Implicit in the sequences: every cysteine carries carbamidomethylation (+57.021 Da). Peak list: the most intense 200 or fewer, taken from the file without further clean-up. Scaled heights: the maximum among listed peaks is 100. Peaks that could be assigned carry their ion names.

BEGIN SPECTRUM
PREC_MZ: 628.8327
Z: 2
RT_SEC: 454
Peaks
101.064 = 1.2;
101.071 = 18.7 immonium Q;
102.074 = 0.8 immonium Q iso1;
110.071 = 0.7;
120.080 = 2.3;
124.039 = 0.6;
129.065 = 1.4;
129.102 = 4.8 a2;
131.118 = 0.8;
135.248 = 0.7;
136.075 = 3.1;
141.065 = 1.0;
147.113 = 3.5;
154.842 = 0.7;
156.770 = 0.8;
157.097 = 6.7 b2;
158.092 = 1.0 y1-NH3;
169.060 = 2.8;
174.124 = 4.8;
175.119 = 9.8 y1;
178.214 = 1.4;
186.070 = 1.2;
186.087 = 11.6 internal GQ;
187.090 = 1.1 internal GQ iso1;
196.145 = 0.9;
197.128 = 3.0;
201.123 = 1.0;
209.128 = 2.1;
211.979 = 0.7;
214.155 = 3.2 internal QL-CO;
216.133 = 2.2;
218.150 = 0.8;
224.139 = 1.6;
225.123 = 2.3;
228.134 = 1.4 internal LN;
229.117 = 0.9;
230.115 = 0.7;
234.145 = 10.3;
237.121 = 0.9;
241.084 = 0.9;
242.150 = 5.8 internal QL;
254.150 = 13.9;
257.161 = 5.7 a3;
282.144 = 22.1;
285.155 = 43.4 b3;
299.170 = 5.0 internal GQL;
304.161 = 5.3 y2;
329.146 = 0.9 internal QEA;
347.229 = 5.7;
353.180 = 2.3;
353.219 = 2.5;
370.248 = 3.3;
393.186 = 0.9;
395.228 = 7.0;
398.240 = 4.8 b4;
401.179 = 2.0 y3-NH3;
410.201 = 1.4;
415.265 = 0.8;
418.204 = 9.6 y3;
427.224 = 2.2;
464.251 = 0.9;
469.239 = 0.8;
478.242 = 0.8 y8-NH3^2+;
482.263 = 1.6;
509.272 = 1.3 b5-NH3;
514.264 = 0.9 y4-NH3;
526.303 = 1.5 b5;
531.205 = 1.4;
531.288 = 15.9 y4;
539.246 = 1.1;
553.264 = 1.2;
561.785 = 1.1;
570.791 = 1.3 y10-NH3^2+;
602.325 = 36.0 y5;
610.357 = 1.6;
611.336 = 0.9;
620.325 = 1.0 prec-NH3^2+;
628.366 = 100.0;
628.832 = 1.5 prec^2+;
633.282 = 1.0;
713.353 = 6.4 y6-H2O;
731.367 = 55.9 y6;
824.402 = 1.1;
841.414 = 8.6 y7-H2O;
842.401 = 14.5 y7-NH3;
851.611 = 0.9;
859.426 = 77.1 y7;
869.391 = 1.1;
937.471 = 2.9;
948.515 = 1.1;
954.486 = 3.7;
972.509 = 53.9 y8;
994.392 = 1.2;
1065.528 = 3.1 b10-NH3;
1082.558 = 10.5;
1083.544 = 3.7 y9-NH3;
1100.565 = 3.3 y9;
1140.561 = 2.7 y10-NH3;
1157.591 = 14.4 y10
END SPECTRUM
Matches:
1. VGQLQEALNER	99%
PTMs: none
Theoretical neutral mass: 1255.6521 Da
Error: -1.0 ppm
Backbone bonds with an ion: 10 of 10
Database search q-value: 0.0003
Precursor neutral mass: 1255.651 Da

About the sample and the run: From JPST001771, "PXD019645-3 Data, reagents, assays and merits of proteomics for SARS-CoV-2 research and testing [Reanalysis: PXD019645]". Experimental condition: material: cells. The proteins were cleaved with trypsin. For these measurements the instrument was Orbitrap Fusion Lumos.